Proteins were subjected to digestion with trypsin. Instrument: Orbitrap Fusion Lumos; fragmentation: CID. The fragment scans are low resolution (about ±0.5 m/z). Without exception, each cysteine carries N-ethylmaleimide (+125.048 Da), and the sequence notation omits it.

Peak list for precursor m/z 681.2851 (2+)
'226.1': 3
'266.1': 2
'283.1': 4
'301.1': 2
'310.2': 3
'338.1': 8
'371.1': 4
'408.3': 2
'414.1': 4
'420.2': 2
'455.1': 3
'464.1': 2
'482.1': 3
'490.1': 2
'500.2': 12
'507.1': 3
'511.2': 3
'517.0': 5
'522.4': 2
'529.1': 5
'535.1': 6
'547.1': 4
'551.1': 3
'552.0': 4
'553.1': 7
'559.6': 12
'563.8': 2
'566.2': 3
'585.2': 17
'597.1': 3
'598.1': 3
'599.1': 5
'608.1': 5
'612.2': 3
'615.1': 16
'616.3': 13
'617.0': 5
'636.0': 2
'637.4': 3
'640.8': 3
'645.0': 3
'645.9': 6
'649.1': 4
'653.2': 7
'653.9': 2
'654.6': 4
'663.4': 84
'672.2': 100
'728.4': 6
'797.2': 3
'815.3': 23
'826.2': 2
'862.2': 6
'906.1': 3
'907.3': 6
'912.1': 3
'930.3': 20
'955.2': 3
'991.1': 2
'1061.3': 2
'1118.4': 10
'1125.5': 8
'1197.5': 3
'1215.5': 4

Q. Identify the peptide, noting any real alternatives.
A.
1. ENGMDSLDESHK (confidence 99%)

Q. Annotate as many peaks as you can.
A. y3 at 371.1, y4 at 500.2, y5 at 615.1, y6 at 728.4, y7 at 815.3, y8 at 930.3, y10 at 1118.4, y10^2+ at 559.6, b3 at 301.1, b5 at 547.1, b8 at 862.2, y2-18 at 266.1, y4-18 at 482.1, y7-18 at 797.2, b2-18 at 226.1, b3-18 at 283.1, b4-18 at 414.1, b5-18 at 529.1, p-18^2+ at 672.2

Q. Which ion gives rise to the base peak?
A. Assignment for m/z 672.2: p-18^2+, i.e. the whole peptide after loss of water.

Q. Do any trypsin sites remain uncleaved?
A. The peptide contains none.

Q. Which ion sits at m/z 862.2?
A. Assignment for m/z 862.2: b8, i.e. the first 8 residues (ENGMDSLD), charge 1+.

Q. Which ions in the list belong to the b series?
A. b3, b5 and b8.